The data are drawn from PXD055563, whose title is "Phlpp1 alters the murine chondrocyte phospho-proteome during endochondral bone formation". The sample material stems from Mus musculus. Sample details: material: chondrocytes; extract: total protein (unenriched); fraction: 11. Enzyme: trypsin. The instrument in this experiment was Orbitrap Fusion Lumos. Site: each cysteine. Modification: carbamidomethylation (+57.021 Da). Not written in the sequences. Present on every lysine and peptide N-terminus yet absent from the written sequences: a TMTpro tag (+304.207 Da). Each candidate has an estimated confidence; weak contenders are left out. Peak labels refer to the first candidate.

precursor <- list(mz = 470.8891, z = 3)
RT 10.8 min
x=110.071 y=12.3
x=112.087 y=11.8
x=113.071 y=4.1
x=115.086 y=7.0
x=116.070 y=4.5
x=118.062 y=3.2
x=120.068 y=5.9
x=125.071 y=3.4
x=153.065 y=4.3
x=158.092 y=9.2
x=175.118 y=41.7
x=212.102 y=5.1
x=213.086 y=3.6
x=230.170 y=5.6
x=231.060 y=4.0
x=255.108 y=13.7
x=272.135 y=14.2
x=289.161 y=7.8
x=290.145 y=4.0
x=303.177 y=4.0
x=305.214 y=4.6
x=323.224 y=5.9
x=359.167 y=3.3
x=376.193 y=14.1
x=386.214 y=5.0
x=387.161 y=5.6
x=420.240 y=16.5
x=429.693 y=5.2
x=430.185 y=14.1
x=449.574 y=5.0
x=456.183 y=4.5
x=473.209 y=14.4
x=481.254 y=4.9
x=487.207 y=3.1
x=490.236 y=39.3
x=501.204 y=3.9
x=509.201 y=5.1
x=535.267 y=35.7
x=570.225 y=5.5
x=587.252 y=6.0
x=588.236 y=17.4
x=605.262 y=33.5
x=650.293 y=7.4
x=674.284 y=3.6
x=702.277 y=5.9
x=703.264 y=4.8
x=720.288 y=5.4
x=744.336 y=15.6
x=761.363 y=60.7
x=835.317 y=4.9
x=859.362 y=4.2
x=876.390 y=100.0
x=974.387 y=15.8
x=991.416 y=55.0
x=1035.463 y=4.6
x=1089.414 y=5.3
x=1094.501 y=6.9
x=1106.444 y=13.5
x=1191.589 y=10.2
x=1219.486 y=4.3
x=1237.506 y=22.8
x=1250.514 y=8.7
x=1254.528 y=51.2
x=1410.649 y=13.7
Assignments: y1 +R 175.12, y2 +N 289.16, y3 +S 376.19, y4 +N 490.24, y5 +D 605.26, y6 +R 761.36, y7 +D 876.39, y8 +D 991.42, b1 +N(+0.98) 420.24, b2 +D 535.27, b3 +D 650.29, b6 +RDN 1035.46, y1-NH3 158.09, y2-NH3 272.14, y3-NH3 359.17, y4-NH3 473.21, y5-H2O 587.25, y5-NH3 588.24, y6-NH3 744.34, y7-NH3 859.36, y7-H2O++ 429.69, y7-NH3++ 430.19, y8-NH3 974.39, y8-H2O++ 487.21, precursor 1410.65, DD internal 231.06, DDR internal 387.16, DRDN internal 501.20, immonium R-NH3 112.09, whole tag 305.21
Peptide candidates:
1. N(+0.98)DDRDNSNR	99%
Error: -0.1 ppm
Intensity explained: 69%
Cleavages seen: 8 of 8
Protein: SR-related and CTD-associated factor 4 (Scaf4, Q7TSH6)
Organism: Mus musculus
Neutral mass: 1409.645 Da